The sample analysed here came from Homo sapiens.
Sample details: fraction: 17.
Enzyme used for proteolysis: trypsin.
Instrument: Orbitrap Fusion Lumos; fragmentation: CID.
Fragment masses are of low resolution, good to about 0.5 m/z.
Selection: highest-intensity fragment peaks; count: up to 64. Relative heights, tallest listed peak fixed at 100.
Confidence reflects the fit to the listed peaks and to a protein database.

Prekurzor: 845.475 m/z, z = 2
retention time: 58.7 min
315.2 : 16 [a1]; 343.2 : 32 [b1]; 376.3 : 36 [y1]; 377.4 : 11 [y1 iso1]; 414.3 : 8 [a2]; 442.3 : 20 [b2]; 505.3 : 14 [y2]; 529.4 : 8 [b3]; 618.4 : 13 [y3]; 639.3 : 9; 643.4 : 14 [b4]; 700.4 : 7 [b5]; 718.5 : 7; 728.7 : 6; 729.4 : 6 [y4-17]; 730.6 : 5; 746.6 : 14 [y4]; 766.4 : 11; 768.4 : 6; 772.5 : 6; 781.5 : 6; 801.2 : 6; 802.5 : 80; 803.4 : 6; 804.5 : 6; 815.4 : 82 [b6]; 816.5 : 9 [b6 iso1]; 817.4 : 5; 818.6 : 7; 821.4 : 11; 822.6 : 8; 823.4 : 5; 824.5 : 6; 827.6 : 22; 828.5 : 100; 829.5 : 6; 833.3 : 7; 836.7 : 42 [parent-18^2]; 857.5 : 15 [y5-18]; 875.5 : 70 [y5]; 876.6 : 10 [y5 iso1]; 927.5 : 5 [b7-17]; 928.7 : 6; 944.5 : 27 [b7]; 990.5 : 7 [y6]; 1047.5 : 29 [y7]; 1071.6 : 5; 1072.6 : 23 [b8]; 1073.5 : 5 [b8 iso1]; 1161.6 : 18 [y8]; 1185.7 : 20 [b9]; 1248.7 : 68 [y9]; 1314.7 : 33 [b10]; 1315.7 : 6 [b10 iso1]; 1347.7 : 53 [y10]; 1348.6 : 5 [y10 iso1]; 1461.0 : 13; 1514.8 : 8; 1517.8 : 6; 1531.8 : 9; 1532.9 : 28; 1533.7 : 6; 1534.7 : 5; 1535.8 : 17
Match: [+229.1629]-IVSNGDEQLEK[+229.1629], probability 99%
Theoretical neutral mass: 1688.9351 Da | Matched intensity: 63% | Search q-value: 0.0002 | From protein: Rab GTPase-activating protein 1-like (RABGAP1L, Q5R372) | Residues: 47-57 | Neutral mass: 1688.935 Da